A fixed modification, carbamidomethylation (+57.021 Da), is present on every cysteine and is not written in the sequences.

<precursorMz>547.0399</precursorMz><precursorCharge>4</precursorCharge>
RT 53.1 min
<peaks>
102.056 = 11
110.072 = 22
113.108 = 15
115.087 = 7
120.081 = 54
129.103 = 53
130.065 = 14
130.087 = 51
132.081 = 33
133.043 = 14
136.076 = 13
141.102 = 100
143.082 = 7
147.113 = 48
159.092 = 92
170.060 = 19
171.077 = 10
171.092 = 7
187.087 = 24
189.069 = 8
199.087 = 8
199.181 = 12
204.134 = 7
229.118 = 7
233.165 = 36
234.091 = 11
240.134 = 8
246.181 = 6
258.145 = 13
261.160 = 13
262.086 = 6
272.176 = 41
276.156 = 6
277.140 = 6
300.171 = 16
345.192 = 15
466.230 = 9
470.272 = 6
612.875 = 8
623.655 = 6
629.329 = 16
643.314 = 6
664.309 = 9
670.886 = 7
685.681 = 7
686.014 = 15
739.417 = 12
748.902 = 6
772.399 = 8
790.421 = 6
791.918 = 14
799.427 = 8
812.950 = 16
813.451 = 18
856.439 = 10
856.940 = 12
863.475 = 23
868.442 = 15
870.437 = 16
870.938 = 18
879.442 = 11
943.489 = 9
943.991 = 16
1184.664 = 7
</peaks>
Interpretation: LWCTFHRPELVRSNLEK
Chance of being right: 98%
Elemental formula: C98H153N29O26S
Calculated mass: 2184.1262 Da
Error: +1.9 ppm
Bond coverage: 8 of 16
Protein: Aldo-keto reductase family 1, member C19 (Akr1c19, G3X9Y6)
Protein positions: 85-101
Species: Mus musculus
Order not shown by the fragments: L1-W2, P8-L15
What each peak is: 102.056 is imm. E; 110.072 is imm. H; 120.081 is imm. F; 129.103 is y(1)-H2O+; 130.087 is y(1)-NH3+; 133.043 is imm. C(cam); 147.113 is y(1)+; 159.092 is imm. W; 258.145 is y(2)-H2O+; 272.176 is a(2)+; 276.156 is y(2)+; 300.171 is b(2)+; 629.329 is y(15)+++; 670.886 is y(11)++; 739.417 is y(12)++; 812.950 is y(13)++; 813.451 is y(13)++ isotope; 863.475 is y(14)++; 943.489 is y(15)++; 943.991 is y(15)++ isotope; 1184.664 is y(10)+

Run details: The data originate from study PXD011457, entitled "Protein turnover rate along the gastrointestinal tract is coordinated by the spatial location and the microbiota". Sample species: Mus musculus. The peptides result from digestion with trypsin. The data were collected using HCD fragmentation.